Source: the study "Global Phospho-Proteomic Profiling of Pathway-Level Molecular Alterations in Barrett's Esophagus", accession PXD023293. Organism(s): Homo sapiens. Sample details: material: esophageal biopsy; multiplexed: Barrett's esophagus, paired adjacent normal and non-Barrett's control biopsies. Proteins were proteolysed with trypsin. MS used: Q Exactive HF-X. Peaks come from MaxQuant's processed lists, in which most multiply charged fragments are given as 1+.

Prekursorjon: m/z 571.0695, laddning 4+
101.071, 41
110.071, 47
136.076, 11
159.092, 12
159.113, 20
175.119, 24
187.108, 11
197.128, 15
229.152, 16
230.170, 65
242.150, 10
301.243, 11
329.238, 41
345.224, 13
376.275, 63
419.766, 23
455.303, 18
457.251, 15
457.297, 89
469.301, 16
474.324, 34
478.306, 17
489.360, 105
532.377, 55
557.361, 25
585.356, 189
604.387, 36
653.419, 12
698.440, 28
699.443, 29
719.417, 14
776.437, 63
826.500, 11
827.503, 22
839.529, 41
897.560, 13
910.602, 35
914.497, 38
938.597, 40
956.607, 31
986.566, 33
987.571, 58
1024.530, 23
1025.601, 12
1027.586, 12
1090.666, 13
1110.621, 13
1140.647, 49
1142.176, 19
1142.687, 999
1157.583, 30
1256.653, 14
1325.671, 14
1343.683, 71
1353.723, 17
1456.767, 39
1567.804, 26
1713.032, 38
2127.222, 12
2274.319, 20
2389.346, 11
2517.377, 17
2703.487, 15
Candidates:
  (tmt)-VQQLQISVDQHGDN(deam)LK(tmt) [99%]
Calculated mass: 2280.2480 Da
Precursor mass error: +0.4 ppm
Source protein: Keratin, type II cytoskeletal 4 (KRT4, P19013)
Location: 334-349
Protein's organism: Homo sapiens
Measured neutral mass: 2280.249 Da
Stretches of unproven order: I6-Q10
Interpreted peaks: 101.07 (Imm-Q), 110.07 (Imm-H), 230.17 (whole tag), 301.24 (a1), 329.24 (b1), 376.28 (y1), 457.25 (y6(2+)), 457.30 (b2), 489.36 (y2), 557.36 (a3), 585.36 (b3), 604.39 (y3), 698.44 (b4), 719.42 (y4), 776.44 (y5), 826.50 (b5), 1024.53 (y7-NH3)